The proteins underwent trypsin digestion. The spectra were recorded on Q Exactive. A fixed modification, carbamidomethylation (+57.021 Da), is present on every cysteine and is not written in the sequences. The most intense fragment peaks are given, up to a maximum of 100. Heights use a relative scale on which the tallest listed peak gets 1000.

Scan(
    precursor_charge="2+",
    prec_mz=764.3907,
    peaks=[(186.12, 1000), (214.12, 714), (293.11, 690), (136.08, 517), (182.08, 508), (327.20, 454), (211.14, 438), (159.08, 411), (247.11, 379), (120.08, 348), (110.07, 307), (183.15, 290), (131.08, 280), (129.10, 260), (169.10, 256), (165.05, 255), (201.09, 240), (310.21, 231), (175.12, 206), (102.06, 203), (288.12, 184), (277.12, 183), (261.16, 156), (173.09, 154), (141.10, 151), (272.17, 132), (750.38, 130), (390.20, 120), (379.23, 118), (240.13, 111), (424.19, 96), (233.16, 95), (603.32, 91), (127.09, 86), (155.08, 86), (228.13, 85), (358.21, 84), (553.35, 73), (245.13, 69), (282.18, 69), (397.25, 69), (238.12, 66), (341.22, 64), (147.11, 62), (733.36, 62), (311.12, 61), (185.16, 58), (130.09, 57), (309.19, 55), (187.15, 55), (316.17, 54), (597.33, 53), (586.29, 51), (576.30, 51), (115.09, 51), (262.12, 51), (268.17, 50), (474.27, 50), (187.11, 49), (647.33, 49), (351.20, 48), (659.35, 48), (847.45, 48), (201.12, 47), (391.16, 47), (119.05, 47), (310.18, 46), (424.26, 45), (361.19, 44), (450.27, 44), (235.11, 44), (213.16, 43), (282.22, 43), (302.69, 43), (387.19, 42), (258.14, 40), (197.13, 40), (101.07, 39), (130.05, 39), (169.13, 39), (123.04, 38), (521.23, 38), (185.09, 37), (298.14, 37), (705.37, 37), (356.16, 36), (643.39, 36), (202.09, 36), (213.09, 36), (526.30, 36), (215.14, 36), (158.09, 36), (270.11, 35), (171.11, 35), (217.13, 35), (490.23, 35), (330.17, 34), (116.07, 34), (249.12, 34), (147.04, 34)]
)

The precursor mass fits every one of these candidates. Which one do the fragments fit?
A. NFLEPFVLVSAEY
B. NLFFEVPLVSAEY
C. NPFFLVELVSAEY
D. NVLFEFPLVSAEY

Option D. Matched ions (b and y): 4 for A, 5 for B, 3 for C and 8 for D.

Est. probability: 0.99
Interpreted peaks: 102.06 E immonium, 120.08 F immonium, 136.08 Y immonium, 182.08 y1, 186.12 a2, 214.12 b2, 240.13 VSA-H2O internal, 258.14 VSA internal, 270.11 SAE-H2O internal, 288.12 SAE internal, 293.11 y2-H2O, 309.19 b3-H2O, 310.18 b3-NH3, 310.21 PLV internal, 311.12 y2, 327.20 b3, 358.21 FPL internal, 387.19 VSAE internal, 390.20 LFE internal, 424.19 FEF internal, 474.27 b4, 586.29 b5-NH3, 597.33 PLVSAE internal, 603.32 b5, 733.36 b6-NH3, 750.38 b6, 847.45 b7